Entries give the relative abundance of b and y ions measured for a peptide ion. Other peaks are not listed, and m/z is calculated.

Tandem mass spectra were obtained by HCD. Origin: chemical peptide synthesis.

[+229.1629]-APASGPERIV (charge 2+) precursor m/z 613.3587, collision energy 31
231.170 = 1 y2; 301.207 = 4 b1; 387.271 = 1 y3; 398.260 = 1 b2; 463.259 = 1 y9²⁺;
469.297 = 1 b3; 498.277 = 2 b8²⁺; 554.819 = 1 b9²⁺; 556.329 = 1 b4; 613.351 = 100 b5;
670.388 = 1 y6; 757.420 = 1 y7; 828.457 = 1 y8; 839.446 = 1 b7; 925.510 = 5 y9

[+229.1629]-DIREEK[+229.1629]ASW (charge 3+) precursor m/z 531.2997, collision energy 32
205.097 = 6 y1; 292.129 = 5 y2; 307.695 = 4 b3²⁺; 345.197 = 58 b1; 372.216 = 2 b4²⁺;
436.737 = 4 b5²⁺; 458.281 = 3 b2; 567.809 = 1 y7²⁺; 624.351 = 100 y8²⁺; 720.424 = 4 y4;
849.467 = 2 y5; 978.509 = 2 y6

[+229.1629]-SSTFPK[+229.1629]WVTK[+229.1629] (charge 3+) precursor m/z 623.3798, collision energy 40
317.202 = 42 b1; 376.276 = 66 y1; 404.234 = 37 b2; 477.323 = 100 y2; 505.282 = 90 b3;
553.834 = 57 b6²⁺; 560.368 = 7 y5²⁺; 576.392 = 69 y3; 608.895 = 87 y6²⁺; 646.874 = 41 b7²⁺;
652.350 = 86 b4; 682.429 = 35 y7²⁺; 696.408 = 26 b8²⁺; 732.953 = 11 y8²⁺; 746.932 = 9 b9²⁺;
749.403 = 5 b5; 762.471 = 67 y4; 776.469 = 14 y9²⁺; 1106.661 = 7 b6; 1119.729 = 5 y5;
1216.782 = 18 y6; 1292.740 = 3 b7; 1363.850 = 2 y7; 1391.809 = 1 b8

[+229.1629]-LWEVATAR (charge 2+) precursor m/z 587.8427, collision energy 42
175.119 = 100 y1; 246.156 = 11 y2; 343.254 = 56 b1; 347.204 = 10 y3; 418.241 = 10 y4;
517.309 = 31 y5; 529.334 = 22 b2; 646.352 = 12 y6; 658.376 = 69 b3; 757.445 = 30 b4;
828.482 = 19 b5; 832.431 = 25 y7; 929.529 = 5 b6